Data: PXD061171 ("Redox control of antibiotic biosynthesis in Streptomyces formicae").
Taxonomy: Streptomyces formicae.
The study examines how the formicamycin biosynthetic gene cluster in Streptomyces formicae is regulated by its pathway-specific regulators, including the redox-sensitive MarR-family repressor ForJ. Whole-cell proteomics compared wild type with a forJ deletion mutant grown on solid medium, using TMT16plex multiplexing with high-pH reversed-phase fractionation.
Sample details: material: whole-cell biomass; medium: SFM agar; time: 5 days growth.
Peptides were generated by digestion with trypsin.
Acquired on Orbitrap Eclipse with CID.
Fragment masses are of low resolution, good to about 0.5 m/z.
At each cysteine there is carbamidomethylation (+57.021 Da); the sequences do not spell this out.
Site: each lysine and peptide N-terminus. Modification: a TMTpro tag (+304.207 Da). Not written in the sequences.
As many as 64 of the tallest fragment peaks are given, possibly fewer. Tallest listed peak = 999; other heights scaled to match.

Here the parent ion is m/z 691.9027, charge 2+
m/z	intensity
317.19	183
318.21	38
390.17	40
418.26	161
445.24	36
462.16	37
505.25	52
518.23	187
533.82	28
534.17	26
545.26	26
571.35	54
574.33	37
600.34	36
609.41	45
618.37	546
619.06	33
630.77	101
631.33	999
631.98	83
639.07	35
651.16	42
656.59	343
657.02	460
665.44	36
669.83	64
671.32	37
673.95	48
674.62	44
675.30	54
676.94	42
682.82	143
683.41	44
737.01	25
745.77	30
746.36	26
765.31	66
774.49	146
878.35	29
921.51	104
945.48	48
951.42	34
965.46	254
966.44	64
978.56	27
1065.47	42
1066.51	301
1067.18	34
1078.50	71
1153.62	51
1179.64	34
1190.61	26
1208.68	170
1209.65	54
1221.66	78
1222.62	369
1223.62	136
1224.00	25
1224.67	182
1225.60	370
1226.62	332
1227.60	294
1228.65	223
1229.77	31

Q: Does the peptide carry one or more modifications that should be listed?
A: Nope.

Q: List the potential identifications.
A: LSLGVFGTER
Reliability: 0.99

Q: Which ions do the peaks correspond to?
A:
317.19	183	unassigned
318.21	38	unassigned
390.17	40	a1
418.26	161	b1
445.24	36	y4-NH3
462.16	37	y4
505.25	52	b2
518.23	187	unassigned
533.82	28	unassigned
534.17	26	unassigned
545.26	26	unassigned
571.35	54	unassigned
574.33	37	unassigned
600.34	36	b3-H2O
609.41	45	unassigned
618.37	546	b3
619.06	33	unassigned
630.77	101	unassigned
631.33	999	unassigned
631.98	83	unassigned
639.07	35	unassigned
651.16	42	unassigned
656.59	343	unassigned
657.02	460	unassigned
665.44	36	unassigned
669.83	64	unassigned
671.32	37	unassigned
673.95	48	unassigned
674.62	44	unassigned
675.30	54	b4
676.94	42	unassigned
682.82	143	precursor-H2O 2+
683.41	44	unassigned
737.01	25	unassigned
745.77	30	unassigned
746.36	26	unassigned
765.31	66	y7
774.49	146	b5
878.35	29	y8
921.51	104	b6
945.48	48	unassigned
951.42	34	unassigned
965.46	254	y9
966.44	64	y9 M+1
978.56	27	b7
1065.47	42	unassigned
1066.51	301	unassigned
1067.18	34	unassigned
1078.50	71	unassigned
1153.62	51	unassigned
1179.64	34	unassigned
1190.61	26	b9-H2O
1208.68	170	b9
1209.65	54	b9 M+1
1221.66	78	unassigned
1222.62	369	unassigned
1223.62	136	unassigned
1224.00	25	unassigned
1224.67	182	unassigned
1225.60	370	unassigned
1226.62	332	unassigned
1227.60	294	unassigned
1228.65	223	unassigned
1229.77	31	unassigned

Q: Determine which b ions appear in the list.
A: b1, b2, b3, b4, b5, b6, b7 and b9.

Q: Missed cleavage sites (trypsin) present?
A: No, none.

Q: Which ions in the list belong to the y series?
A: y4, y7, y8 and y9.